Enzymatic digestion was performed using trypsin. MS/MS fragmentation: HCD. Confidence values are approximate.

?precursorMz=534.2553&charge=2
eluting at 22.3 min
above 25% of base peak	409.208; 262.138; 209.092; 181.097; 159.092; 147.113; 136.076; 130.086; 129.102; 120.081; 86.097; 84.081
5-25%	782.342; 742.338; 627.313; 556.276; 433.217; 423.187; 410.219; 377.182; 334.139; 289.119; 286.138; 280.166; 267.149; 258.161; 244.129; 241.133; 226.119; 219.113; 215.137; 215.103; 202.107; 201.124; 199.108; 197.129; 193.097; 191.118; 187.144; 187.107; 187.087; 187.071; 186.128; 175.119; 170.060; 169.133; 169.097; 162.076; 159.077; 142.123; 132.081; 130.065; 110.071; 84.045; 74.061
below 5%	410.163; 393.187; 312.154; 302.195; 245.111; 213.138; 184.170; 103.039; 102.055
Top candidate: EPVDAFFDK [0.99]
Elemental formula: C50H70N10O16
Theoretical neutral mass: 1066.4971 Da
Precursor mass error: -1.0 ppm
Explained intensity: 50%
Interpreted peaks:
120.081  imm(F)
209.092  b2-H2O
147.113  y1
262.138  y2
129.102  y1-H2O
84.081  imm(K-NH3)
409.208  y3
130.086  y1-NH3
84.045  imm(E-H2O)
423.187  b4-H2O
334.139  int DAF
286.138  int VDA
742.338  y6
556.276  y4
627.313  y5
244.129  y2-H2O
199.108  a2
102.055  a1
312.154  int PVD
245.111  y2-NH3